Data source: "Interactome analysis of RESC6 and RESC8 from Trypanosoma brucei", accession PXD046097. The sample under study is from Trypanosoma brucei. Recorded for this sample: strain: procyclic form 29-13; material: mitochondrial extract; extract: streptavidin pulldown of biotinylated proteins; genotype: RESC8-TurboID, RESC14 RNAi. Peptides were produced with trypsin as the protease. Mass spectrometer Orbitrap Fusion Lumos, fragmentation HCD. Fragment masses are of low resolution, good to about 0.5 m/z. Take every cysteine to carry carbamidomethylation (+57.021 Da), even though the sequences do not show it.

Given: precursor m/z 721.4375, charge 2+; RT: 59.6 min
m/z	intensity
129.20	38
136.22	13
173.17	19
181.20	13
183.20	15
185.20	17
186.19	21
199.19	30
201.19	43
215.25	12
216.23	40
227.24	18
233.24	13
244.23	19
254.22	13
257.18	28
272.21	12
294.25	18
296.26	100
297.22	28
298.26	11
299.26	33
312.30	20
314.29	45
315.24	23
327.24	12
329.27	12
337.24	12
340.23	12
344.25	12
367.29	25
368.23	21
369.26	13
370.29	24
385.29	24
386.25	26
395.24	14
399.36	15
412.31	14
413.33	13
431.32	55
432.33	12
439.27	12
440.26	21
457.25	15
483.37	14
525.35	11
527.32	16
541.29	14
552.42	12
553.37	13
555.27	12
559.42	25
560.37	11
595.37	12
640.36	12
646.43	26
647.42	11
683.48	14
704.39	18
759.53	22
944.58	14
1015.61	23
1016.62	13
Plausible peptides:
1) LSLLANALSKPTLT, firm, 99%
Molecular formula: C65H116N16O20 | Intensity explained: 42% | Backbone bonds with an ion: 9 of 13 | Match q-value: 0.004 | Peptide ends: one end was not made by the enzyme
Peak annotations:
129.20	38	?
136.22	13	?
173.17	19	a2
181.20	13	?
183.20	15	b2-H2O
185.20	17	?
186.19	21	?
199.19	30	?
201.19	43	b2
215.25	12	y2-H2O
216.23	40	y2-NH3
227.24	18	?
233.24	13	y2
244.23	19	?
254.22	13	?
257.18	28	?
272.21	12	?
294.25	18	?
296.26	100	b3-H2O
297.22	28	?
298.26	11	?
299.26	33	?
312.30	20	?
314.29	45	b3
315.24	23	?
327.24	12	?
329.27	12	?
337.24	12	?
340.23	12	?
344.25	12	?
367.29	25	?
368.23	21	?
369.26	13	?
370.29	24	?
385.29	24	?
386.25	26	?
395.24	14	?
399.36	15	a4
412.31	14	?
413.33	13	?
431.32	55	y4
432.33	12	y4 isotope
439.27	12	?
440.26	21	?
457.25	15	?
483.37	14	?
525.35	11	?
527.32	16	?
541.29	14	?
552.42	12	?
553.37	13	?
555.27	12	?
559.42	25	y5
560.37	11	y5 isotope
595.37	12	b6-NH3
640.36	12	?
646.43	26	y6
647.42	11	y6 isotope
683.48	14	b7
704.39	18	?
759.53	22	y7
944.58	14	y9
1015.61	23	y10
1016.62	13	y10 isotope